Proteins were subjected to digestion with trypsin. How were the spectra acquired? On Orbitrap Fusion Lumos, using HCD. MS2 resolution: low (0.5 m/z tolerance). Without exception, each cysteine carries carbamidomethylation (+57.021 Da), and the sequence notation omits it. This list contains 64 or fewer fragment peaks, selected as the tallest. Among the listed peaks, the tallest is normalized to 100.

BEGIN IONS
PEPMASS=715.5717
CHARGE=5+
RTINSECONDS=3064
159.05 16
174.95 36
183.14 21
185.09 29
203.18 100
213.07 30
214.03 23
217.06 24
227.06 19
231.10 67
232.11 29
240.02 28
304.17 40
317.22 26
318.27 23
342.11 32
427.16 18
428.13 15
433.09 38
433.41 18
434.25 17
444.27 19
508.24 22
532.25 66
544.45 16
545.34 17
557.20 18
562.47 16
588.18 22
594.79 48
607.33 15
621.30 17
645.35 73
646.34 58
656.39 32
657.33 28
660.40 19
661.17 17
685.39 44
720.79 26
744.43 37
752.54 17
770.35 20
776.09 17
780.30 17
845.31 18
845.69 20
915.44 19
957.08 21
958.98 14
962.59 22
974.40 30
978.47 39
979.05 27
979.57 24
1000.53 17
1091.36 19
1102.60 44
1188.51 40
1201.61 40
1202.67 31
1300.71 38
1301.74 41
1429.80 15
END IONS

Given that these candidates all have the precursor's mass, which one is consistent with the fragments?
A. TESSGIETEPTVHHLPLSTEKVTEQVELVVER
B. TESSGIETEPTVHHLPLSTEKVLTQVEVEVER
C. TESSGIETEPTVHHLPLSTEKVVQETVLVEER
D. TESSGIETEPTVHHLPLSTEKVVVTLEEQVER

C

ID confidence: 0.99
Peak assignments: 174.95 y1; 304.17 y2; 433.09 y3; 217.06 y3++; 532.25 y4; 645.35 y5; 744.43 y6; 974.40 y8; 1102.60 y9; 1201.61 y10; 1300.71 y11; 978.47 y17++; 231.10 b2; 915.44 b17++; 213.07 b2-H2O; 557.20 b6-H2O; 203.18 a2; 1202.67 y10 isotope